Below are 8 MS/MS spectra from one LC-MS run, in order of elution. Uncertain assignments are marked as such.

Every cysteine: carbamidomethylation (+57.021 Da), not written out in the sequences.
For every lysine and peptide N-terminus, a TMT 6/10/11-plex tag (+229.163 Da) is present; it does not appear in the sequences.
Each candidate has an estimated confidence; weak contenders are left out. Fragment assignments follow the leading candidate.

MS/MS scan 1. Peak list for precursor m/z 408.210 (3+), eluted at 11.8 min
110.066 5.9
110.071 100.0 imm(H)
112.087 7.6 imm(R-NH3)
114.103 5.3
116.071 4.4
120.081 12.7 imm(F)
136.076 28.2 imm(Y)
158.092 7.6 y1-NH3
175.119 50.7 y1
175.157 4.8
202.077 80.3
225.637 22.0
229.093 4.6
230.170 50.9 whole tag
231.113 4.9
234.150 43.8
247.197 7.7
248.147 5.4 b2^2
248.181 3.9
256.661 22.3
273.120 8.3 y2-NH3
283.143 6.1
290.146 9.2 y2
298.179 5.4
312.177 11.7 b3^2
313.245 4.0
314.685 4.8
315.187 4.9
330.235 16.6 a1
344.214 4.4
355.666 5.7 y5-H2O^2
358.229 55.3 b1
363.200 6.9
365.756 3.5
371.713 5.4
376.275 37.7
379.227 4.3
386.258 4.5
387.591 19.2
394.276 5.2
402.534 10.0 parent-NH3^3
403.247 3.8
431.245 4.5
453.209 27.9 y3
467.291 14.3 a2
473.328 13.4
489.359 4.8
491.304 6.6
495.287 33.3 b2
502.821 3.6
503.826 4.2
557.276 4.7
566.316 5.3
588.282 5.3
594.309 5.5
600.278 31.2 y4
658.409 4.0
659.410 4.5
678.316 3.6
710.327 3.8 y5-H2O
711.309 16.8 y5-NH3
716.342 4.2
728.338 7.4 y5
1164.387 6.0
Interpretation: QHQFYDR (high)

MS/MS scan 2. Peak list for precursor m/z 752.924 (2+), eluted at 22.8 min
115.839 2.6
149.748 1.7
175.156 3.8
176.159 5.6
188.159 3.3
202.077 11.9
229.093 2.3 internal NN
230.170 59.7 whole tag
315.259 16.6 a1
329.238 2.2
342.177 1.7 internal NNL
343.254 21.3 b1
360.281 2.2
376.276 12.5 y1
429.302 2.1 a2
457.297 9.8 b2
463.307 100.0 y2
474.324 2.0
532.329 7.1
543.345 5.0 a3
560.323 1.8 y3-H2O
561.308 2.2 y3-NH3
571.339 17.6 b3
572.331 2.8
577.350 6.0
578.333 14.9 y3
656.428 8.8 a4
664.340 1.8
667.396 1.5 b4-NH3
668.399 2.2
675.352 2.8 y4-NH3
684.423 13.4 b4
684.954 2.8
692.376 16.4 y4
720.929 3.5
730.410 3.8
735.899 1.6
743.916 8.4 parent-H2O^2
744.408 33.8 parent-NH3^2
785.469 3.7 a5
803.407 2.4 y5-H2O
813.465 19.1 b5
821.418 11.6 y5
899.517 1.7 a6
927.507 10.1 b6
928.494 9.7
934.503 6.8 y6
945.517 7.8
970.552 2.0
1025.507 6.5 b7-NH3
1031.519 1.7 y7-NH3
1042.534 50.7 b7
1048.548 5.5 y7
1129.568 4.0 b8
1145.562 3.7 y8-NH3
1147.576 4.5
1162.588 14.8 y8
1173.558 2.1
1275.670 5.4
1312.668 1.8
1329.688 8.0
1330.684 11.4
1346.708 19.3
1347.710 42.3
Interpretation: INNLENN[+0.9840]SK (high)

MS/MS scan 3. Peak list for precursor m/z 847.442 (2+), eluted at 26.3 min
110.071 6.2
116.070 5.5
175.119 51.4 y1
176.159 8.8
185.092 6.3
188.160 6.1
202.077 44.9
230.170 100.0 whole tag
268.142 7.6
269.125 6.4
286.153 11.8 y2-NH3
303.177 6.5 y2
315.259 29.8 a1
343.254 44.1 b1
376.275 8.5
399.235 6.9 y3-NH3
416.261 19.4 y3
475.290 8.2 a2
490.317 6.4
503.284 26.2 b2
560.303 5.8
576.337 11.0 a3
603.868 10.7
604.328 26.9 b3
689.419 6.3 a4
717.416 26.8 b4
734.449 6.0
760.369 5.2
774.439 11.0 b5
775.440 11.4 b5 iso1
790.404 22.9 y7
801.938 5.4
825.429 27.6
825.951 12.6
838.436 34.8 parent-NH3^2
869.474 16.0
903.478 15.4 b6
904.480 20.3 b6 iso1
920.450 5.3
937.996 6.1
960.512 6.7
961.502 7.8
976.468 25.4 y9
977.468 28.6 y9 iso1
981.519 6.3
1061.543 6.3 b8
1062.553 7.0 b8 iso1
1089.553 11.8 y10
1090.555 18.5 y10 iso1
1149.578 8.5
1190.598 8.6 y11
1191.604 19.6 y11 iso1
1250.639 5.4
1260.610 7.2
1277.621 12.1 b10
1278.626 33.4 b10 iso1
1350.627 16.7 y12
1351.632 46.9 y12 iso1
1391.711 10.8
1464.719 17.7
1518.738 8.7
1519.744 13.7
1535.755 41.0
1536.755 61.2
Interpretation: LCTIGEGTSEIQR with an M+1 precursor (high)

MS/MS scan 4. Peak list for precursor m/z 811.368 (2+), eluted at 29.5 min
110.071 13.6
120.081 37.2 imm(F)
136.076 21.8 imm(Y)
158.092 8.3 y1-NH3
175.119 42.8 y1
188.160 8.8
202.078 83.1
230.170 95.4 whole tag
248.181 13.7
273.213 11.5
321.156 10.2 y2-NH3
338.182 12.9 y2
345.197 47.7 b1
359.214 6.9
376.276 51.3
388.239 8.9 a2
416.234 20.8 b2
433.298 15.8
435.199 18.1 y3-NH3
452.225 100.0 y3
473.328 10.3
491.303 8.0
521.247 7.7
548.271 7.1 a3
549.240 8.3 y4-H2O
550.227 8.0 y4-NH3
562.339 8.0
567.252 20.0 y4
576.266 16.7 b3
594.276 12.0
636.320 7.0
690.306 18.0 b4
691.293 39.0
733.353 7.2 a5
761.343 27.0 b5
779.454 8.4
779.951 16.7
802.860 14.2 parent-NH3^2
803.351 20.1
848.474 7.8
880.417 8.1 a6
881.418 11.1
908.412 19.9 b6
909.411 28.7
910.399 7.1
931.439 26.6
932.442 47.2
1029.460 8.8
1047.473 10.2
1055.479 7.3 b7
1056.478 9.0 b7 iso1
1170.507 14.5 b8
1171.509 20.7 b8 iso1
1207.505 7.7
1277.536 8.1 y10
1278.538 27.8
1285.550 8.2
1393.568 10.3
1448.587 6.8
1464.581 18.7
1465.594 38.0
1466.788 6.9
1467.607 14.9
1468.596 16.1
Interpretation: DACNAFFN[+0.9840]NYR (high)

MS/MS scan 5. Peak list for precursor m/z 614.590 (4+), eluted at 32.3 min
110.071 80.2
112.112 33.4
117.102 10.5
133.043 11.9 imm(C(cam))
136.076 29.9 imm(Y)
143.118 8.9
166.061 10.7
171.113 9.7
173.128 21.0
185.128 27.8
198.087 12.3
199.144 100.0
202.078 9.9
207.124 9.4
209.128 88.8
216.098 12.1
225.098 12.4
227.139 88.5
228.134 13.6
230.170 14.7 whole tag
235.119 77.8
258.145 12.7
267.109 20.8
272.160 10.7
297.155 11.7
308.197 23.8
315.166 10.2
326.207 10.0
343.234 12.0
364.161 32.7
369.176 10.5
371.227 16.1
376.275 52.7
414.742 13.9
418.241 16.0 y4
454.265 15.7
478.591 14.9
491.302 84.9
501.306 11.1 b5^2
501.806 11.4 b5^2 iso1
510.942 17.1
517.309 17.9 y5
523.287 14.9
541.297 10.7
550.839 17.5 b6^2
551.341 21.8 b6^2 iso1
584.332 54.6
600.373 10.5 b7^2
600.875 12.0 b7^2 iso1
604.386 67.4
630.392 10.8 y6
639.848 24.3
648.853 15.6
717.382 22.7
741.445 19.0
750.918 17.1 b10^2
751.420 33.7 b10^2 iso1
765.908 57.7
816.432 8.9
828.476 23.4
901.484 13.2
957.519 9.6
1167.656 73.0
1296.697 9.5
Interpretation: KGEEVVVEGDYCLVSVGR with an M+2 precursor (medium)

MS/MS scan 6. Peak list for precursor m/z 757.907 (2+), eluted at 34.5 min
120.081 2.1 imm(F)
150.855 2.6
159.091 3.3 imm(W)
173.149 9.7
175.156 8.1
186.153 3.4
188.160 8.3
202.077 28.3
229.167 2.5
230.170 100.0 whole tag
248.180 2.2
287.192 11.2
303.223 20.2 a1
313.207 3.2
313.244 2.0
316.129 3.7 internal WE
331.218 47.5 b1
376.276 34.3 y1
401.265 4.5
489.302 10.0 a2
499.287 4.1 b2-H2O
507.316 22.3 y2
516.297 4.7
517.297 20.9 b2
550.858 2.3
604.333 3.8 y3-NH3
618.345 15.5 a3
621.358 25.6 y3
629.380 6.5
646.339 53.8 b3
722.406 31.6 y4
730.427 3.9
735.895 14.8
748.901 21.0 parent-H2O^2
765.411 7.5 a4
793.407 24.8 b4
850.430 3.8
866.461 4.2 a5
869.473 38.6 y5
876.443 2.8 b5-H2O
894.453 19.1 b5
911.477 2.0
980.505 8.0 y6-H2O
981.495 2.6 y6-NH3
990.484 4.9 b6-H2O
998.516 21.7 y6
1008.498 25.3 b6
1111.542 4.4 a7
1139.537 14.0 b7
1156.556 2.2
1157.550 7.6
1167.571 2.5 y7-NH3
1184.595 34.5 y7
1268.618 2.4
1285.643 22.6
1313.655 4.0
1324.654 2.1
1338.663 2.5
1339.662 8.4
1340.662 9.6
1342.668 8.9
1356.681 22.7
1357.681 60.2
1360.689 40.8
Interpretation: TWEFTNMK (high)

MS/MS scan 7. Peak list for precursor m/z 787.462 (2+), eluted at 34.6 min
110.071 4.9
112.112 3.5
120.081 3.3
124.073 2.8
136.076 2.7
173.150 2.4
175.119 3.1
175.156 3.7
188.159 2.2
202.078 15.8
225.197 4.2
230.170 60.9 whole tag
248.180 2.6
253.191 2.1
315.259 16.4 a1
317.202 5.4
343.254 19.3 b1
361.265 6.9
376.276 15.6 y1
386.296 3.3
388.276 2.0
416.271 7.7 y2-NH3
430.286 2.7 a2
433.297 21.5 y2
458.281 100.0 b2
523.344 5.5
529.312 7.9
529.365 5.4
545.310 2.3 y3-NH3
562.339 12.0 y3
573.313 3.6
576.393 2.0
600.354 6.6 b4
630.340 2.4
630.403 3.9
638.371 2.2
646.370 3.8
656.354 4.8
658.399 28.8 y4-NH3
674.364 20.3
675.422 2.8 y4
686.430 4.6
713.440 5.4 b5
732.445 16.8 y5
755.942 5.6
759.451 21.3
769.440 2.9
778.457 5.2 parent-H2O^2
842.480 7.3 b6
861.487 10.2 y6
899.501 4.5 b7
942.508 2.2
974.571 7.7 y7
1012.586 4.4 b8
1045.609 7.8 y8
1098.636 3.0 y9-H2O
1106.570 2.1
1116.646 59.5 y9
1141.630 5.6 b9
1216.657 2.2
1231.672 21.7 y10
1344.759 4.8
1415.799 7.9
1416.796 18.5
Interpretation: IN[+0.9840]AALEGIEGK (high)

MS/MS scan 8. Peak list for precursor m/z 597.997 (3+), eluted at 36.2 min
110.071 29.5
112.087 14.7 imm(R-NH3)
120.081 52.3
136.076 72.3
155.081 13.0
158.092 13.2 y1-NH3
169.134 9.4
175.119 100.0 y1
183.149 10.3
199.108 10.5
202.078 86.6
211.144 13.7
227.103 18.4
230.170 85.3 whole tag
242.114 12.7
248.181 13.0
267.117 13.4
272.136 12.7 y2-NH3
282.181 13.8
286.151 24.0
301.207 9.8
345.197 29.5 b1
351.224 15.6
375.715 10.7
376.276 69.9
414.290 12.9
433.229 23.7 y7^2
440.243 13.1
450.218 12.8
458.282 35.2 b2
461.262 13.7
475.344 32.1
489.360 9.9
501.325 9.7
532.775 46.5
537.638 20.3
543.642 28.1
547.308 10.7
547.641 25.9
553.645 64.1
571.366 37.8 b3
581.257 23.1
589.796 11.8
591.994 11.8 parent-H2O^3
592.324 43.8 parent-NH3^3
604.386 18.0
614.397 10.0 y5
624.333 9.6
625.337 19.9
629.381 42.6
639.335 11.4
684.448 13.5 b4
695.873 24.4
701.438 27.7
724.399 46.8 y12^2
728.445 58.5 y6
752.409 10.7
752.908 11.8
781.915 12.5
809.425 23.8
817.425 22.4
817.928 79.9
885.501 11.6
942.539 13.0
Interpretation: DIILNEDNVLINR, carrying a sodium ion in place of a proton (+21.982 Da) at an undetermined site (fairly high)

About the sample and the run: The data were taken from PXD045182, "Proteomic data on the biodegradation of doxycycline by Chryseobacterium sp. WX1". This sample is of Chryseobacterium sp. P567 origin. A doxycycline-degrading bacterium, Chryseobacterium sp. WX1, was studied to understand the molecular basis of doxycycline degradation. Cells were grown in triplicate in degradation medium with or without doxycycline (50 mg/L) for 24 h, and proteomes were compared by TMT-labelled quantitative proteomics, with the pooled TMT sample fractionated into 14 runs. Recorded for this sample: strain: WX1; material: cells; time: 24 h; medium: doxycycline degradation medium. Protease: trypsin. The fragmentation method was HCD, and the measurements were made on Orbitrap Exploris 480.